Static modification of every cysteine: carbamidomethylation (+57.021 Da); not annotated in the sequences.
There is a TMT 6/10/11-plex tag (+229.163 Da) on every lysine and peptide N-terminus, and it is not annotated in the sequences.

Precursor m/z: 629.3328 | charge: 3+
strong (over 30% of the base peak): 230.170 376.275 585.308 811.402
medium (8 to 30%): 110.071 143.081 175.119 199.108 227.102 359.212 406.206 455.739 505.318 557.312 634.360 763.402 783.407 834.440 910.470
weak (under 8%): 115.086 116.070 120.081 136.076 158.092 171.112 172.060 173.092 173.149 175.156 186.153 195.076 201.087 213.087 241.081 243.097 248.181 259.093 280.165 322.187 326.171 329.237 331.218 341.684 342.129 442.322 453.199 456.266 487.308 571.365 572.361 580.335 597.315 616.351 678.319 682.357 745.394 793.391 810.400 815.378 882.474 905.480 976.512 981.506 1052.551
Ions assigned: 376.275 is y1 +K | 505.318 is y2 +E | 634.360 is y3 +E | 763.402 is y4 +E | 834.440 is y5 +A | 905.480 is y6 +A | 976.512 is y7 +A | 359.212 is b1 +E | 456.266 is b2 +P | 585.308 is b3 +Q(+0.98) | 682.357 is b4 +P | 811.402 is b5 +E | 910.470 is b6 +V | 981.506 is b7 +A | 1052.551 is b8 +A | 487.308 is y2-H2O | 616.351 is y3-H2O | 745.394 is y4-H2O | 793.391 is b5-H2O | 331.218 is a1 | 557.312 is a3 | 783.407 is a5 | 882.474 is a6 | 115.086 is internal-AA-CO | 143.081 is internal-AA | 171.112 is internal-VA | 173.092 is internal-AE-CO | 199.108 is internal-PQ(+0.98)-CO | 201.087 is internal-AE | 227.102 is internal-PQ(+0.98) | 241.081 is internal-EE-H2O | 259.093 is internal-EE | 326.171 is internal-PEV | 453.199 is internal-PQ(+0.98)PE | 230.170 is whole tag
Sequence: EPQ(+0.98)PEVAAAEEEK
Estimated confidence: almost certain
PTMs: deamidation on Q3
Theoretical neutral mass: 1884.9722 Da
Mass error: +2.3 ppm
Share of listed intensity explained: 81%
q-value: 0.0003
Protein match: Monocarboxylate transporter 4 (SLC16A3, O15427)
Position in protein: 416-428

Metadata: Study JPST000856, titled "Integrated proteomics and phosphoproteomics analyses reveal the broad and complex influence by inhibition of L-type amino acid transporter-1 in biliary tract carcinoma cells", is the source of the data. Sampled organism(s): Homo sapiens. Recorded for this sample: strain: HuCCT1; material: biliary tract cancer cells; extract: whole proteome. Proteolysis was carried out with trypsin. The experiment used Q Exactive as its mass spectrometer.